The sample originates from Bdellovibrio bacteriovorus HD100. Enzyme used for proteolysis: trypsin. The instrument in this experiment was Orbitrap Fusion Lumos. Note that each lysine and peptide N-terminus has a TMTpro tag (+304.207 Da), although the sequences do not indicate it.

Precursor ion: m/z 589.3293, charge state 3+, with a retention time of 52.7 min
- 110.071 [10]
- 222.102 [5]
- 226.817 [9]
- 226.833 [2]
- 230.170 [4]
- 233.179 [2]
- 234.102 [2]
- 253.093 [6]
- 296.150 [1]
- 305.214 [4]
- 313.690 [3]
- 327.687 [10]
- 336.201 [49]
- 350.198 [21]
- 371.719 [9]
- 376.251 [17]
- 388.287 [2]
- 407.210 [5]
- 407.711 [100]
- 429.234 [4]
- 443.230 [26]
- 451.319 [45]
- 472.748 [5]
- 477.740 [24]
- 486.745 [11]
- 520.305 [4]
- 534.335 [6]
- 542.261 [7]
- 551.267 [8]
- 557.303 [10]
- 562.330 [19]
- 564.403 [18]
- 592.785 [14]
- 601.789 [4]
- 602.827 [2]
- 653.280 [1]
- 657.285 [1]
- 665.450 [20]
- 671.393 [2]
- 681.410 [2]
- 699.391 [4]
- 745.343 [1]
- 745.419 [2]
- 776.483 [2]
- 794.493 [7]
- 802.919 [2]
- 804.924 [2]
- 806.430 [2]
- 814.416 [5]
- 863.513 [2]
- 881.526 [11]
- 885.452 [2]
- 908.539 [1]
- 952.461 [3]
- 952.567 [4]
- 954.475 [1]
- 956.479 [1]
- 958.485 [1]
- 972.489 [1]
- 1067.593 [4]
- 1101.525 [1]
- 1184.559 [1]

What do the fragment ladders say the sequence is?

Neutral mass 1764.966 Da (precursor m/z 589.3293, 3+).

The y ladder begins at 19.018 (water plus a proton) and is read from the C-terminus:
y1 451.319: +432.301 = K(+304.21)
y2 564.403: +113.084 = L/I
y3 665.450: +101.047 = T
y4 794.493: +129.043 = E
y5 881.526: +87.033 = S
y6 952.567: +71.041 = A
y7 1067.593: +115.026 = D
Taking the last y ion from MH+ leaves 698.38 = residues not identified by this step

From the N-terminus, the b series, with one proton (1.007) as its origin:
b1 376.251: +375.244 = A with the terminal +304.21
b2 562.330: +186.079 = W
b3 699.391: +137.061 = H
b4 814.416: +115.025 = D
b5 885.452: +71.036 = A
b6 972.489: +87.037 = S
b7 1101.525: +129.036 = E
Difference between MH+ less water and the last b ion: 646.44 = residues not identified by this step

The matching peptide is AWHDASETIK; 1764.966 Da is its calculated mass. The ladders do not distinguish L from I.

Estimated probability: 0.99
Peak annotations: 451.319 (y1), 564.403 (y2), 665.450 (y3), 794.493 (y4), 881.526 (y5), 952.567 (y6), 1067.593 (y7), 602.827 (y8^2), 376.251 (b1), 562.330 (b2), 699.391 (b3), 350.198 (b3^2), 814.416 (b4), 407.711 (b4^2), 885.452 (b5), 443.230 (b5^2), 972.489 (b6), 486.745 (b6^2), 1101.525 (b7), 551.267 (b7^2), 601.789 (b8^2), 776.483 (y4-H2O), 863.513 (y5-H2O), 954.475 (b6-H2O), 477.740 (b6-H2O^2), 542.261 (b7-H2O^2), 1184.559 (b8-H2O), 592.785 (b8-H2O^2), 534.335 (a2), 671.393 (a3), 253.093 (HD internal), 110.071 (imm H), 305.214 (whole tag)